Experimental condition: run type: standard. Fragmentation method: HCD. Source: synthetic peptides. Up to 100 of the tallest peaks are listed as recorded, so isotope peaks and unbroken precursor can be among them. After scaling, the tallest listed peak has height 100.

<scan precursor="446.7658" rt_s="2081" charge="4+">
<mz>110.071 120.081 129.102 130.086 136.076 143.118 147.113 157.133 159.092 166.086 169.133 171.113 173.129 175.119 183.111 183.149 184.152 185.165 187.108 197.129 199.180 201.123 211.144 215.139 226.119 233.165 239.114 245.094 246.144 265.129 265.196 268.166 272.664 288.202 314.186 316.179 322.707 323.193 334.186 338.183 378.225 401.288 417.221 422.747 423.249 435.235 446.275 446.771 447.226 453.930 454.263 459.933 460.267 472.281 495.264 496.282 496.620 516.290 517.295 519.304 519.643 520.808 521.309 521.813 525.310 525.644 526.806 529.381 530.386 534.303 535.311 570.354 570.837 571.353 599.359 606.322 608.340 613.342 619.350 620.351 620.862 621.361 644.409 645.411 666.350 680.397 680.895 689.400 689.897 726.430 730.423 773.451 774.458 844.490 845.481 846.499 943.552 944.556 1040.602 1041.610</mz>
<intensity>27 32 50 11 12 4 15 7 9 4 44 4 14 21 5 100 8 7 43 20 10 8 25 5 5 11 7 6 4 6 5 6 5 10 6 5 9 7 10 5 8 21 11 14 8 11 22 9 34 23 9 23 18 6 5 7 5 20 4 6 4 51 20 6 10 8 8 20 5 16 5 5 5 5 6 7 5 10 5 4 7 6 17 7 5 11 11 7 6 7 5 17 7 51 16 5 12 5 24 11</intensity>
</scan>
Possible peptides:
- PIPVHTVPVAEDKLLR | firm
Mods: none
Molecular formula: C82H138N22O22
Theoretical neutral mass: 1783.0356 Da
Order not fixed by the main ion series: P1-I2, P3-V4
Fragment annotation: 110.071 is immonium H, 143.118 is internal VA-CO, 169.133 is internal PV-CO, 171.113 is internal VA, 173.129 is internal TV-CO, 175.119 is y(1)+, 183.111 is internal TV-H2O, 183.149 is a(2)+, 184.152 is a(2)+ isotope, 197.129 is internal PV, 201.123 is internal TV, 211.144 is b(2)+, 239.114 is internal HT, 265.196 is y(4)++, 268.166 is internal PVA, 272.664 is b(5)++, 288.202 is y(2)+, 314.186 is b(6)-H2O++, 322.707 is y(5)++, 323.193 is b(6)++, 334.186 is internal PVH, 338.183 is internal VHT, 378.225 is y(6)-H2O++, 401.288 is y(3)+, 422.747 is y(7)++, 423.249 is y(7)++ isotope, 435.235 is internal PVHT, 459.933 is y(12)+++, 460.267 is y(12)+++ isotope, 472.281 is y(8)++, 520.808 is y(9)++, 521.309 is y(9)++ isotope, 521.813 is y(9)++ 2nd isotope, 525.310 is y(14)+++, 525.644 is y(14)+++ isotope, 529.381 is y(4)+, 530.386 is y(4)+ isotope, 534.303 is internal PVHTV, 535.311 is internal PVHTV isotope, 620.862 is y(11)++, 621.361 is y(11)++ isotope, 644.409 is y(5)+, 645.411 is y(5)+ isotope, 680.397 is y(12)-H2O++, 680.895 is y(12)-H2O++ isotope, 689.400 is y(12)++, 689.897 is y(12)++ isotope, 726.430 is b(7)-H2O+, 730.423 is y(13)-NH3++, 773.451 is y(6)+, 774.458 is y(6)+ isotope, 844.490 is y(7)+, 943.552 is y(8)+, 944.556 is y(8)+ isotope, 1040.602 is y(9)+, 1041.610 is y(9)+ isotope